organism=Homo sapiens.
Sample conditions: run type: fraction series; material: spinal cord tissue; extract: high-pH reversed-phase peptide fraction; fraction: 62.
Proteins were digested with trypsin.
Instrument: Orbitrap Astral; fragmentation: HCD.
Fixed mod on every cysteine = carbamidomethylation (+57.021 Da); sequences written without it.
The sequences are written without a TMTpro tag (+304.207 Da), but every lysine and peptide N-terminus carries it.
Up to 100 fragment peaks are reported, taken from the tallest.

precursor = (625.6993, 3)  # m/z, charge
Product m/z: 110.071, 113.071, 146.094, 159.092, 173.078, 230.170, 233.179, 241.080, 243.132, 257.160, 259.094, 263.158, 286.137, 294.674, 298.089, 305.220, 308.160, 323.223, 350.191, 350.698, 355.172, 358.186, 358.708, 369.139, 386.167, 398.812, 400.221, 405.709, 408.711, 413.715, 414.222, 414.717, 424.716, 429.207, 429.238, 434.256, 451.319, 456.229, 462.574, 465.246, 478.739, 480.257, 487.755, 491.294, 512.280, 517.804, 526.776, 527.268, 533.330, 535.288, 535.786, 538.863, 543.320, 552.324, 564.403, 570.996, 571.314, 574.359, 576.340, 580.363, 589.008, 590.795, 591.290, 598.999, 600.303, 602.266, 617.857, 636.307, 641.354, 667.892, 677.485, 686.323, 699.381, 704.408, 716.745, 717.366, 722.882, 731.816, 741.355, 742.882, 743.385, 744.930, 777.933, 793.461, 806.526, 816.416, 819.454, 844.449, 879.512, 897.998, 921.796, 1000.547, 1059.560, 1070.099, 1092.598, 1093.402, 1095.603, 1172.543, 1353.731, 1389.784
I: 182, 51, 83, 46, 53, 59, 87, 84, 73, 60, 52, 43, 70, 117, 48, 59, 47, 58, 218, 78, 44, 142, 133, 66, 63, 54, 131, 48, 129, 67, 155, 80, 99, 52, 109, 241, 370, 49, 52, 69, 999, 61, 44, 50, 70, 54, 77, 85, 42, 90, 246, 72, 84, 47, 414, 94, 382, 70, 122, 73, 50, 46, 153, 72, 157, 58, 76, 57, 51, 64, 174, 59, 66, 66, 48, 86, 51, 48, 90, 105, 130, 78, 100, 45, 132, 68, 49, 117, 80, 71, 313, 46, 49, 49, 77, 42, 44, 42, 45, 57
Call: EHQQELEILK
Match confidence: 99%
PTMs: only the fixed ones; Theoretical neutral mass: 1874.0759 Da; Precursor mass error: +0.1 ppm; Matched intensity: 39%; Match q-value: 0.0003; From protein: Golgin subfamily A member 4 (GOLGA4, Q13439); Order not shown by the fragments: none
Assigned peaks:
m/z 110.07: imm(H)
m/z 350.19: b3(2+)
m/z 386.17: int QQE
m/z 405.71: b4-NH3(2+)
m/z 414.22: b4(2+)
m/z 434.26: b1
m/z 451.32: y1
m/z 478.74: b5(2+)
m/z 526.78: b6-NH3(2+)
m/z 535.29: b6(2+)
m/z 543.32: a2
m/z 564.40: y2
m/z 571.31: b2
m/z 590.80: b7-H2O(2+)
m/z 591.29: b7-NH3(2+)
m/z 677.49: y3
m/z 699.38: b3
m/z 806.53: y4